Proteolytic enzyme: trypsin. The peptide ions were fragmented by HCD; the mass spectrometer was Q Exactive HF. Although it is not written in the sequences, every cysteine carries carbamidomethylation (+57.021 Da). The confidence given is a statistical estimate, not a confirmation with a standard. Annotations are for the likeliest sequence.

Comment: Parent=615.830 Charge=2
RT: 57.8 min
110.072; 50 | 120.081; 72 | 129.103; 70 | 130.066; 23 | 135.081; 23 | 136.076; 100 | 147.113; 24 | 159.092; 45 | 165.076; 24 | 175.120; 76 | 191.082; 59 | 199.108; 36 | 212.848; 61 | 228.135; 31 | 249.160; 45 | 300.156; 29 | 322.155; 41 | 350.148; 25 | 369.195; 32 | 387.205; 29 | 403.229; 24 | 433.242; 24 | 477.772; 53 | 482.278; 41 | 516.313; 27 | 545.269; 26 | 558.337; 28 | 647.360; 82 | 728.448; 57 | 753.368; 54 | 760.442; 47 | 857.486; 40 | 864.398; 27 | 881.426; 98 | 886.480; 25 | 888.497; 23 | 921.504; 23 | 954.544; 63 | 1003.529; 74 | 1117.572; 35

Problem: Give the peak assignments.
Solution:
175.120,y1+ +R
403.229,y3+ +LD
516.313,y4+ +L
647.360,y5+ +M
760.442,y6+ +L
888.497,y7+ +Q
1003.529,y8+ +D
1117.572,y9+ +N
228.135,b2+ +IN

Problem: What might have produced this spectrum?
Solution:
* INDQLMLLDR | very high

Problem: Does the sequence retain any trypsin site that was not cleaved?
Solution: No.

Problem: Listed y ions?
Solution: y1, y3, y4, y5, y6, y7, y8 and y9.

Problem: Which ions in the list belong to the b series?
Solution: b2.

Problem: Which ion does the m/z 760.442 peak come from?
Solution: It is y6+ at m/z 760.442: the last 6 residues (LMLLDR), charge 1+.